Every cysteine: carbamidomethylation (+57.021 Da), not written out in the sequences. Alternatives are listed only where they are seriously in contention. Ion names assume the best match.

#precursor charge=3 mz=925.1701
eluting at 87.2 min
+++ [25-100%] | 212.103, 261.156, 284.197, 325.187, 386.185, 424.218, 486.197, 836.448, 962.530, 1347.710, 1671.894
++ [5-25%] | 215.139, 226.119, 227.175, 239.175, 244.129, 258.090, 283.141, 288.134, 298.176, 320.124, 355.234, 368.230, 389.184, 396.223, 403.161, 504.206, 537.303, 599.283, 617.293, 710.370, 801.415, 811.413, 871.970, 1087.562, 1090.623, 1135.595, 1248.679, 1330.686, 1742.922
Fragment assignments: 212.103 internal-PN | 215.139 internal-TL | 227.175 internal-LL | 244.129 y2-17 | 258.090 internal-PC | 261.156 y2 | 283.141 internal-APN | 284.197 internal-LAV | 320.124 b3 | 325.187 internal-PNL | 355.234 internal-AVIA | 386.185 internal-PCK | 396.223 internal-IAPN | 403.161 b4-18 | 424.218 y3 | 504.206 b5-18 | 537.303 y4 | 617.293 b6-18 | 710.370 internal-PNLPCK | 801.415 b8-18 | 836.448 y14^2 | 871.970 y15^2 | 962.530 y8 | 1090.623 y9 | 1330.686 y11-17 | 1347.710 y11 | 1671.894 y14 | 1742.922 y15
Hits:
1. DGFTTLLAVIAPNLPCKPNTILYNK: 0.90
PTMs: only the fixed ones
Formula: C127H205N31O36S
Calculated mass: 2772.4884 Da
Mass error: +0.0 ppm
Bonds covered: 9 of 24
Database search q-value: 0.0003
From protein: 5,6,7,8-tetrahydromethanopterin hydro-lyase (HYPDE_31273, N0B337)
Residues whose order the peaks leave open: D1-F3, T4-I10, P12-L14, P15-C16, P18-I21, N24-K25

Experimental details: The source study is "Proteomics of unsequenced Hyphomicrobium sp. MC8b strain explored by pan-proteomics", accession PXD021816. The sample material stems from Hyphomicrobium sp. MC8b. Experimental condition: strain: MC8b; material: cells; medium: mineral minimal medium; time: exponential phase; genome: PRJEB40967. The digesting enzyme was trypsin. Data were collected on Q Exactive HF.